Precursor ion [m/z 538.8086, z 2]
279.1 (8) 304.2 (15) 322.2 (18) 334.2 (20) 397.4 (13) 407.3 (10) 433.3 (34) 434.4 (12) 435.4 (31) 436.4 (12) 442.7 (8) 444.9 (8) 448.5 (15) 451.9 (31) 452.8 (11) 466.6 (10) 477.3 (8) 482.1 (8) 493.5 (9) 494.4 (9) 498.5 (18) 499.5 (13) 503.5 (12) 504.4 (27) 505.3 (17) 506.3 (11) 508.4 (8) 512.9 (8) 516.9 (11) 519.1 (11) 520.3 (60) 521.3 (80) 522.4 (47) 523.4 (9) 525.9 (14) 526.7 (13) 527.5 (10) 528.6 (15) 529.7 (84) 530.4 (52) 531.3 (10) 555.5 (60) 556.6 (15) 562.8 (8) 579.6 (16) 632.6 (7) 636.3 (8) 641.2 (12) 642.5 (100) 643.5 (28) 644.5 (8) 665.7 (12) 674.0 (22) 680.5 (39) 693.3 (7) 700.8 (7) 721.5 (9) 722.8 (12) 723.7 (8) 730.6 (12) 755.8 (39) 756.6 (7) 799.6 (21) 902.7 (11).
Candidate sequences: {"SSFLSGPILR": "99%"}
Modifications: none | Chemical formula: C49H81N13O14 | Calculated mass: 1075.6026 Da | Cleavages seen: 5 of 9 | Precursor neutral mass: 1075.603 Da
Interpreted peaks:
642.5	y6
529.7	parent-18^2
555.5	y5
755.8	y7
435.4	b4
451.9	y8^2
643.5	y6 13C
504.4	b5-18
498.5	y4
322.2	b3
579.6	b6
304.2	b3-18
556.6	y5 13C
436.4	b4 13C
902.7	y8 or b9
407.3	a4

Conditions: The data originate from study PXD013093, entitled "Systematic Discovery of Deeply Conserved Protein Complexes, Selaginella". This sample is of Selaginella moellendorffii origin. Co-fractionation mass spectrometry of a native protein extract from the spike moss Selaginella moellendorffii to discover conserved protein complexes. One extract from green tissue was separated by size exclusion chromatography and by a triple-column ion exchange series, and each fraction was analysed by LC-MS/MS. Conditions of this sample: run type: fraction series; material: green tissue; extract: native protein extract, size exclusion chromatography; fraction: SEC fraction 12. Digestion protease: trypsin. Recorded on Orbitrap Fusion Lumos. Low-resolution MS/MS; allow 0.5 m/z on fragment masses.